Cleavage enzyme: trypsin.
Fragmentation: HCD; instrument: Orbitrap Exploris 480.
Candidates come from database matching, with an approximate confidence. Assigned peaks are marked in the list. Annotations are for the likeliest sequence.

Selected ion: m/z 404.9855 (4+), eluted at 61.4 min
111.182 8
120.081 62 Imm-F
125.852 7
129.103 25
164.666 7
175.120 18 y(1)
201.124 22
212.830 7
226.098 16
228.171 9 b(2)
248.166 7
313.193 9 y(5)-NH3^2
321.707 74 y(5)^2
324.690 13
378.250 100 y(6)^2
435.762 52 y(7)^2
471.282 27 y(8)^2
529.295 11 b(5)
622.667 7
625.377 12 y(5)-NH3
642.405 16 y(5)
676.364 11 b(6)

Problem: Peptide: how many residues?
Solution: Its length is 14 residues.

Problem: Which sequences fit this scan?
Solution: VKVSDFADIPTLRR (0.99)

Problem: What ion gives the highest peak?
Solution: m/z 378.250 is due to y(6)^2, that is, the last 6 residues (IPTLRR), charge 2+.